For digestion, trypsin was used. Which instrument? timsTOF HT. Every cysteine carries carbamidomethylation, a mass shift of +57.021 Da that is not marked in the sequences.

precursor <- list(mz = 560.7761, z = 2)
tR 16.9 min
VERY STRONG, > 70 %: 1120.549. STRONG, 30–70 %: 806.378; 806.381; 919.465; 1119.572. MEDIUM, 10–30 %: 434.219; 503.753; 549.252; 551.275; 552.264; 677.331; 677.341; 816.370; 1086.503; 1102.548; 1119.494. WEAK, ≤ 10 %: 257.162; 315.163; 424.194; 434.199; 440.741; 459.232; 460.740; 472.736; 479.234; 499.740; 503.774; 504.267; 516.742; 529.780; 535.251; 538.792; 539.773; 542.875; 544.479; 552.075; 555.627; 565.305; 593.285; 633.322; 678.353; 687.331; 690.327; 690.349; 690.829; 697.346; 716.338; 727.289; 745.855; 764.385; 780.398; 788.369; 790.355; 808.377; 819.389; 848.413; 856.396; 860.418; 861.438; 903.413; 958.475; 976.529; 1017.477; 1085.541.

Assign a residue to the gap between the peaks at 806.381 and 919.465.
Difference 113.084, in line with leucine or isoleucine (L/I) (residue mass 113.084).

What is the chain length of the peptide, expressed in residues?
It contains 9 residues.

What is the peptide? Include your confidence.
NSIEKDCVR
How sure: 0.99
Not ruled out: none

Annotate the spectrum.
1120.549 -> precursor; 806.381 -> y6; 919.465 -> y7; 677.341 -> y5; 503.753 -> y8++; 434.219 -> y3; 552.264 -> precursor-NH3++; 315.163 -> b3; 788.369 -> y6-H2O; 257.162 -> y2-NH3; 687.331 -> b6

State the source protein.
L-serine dehydratase (D1631_13620, A0A3M7TL35), residues 159 to 167.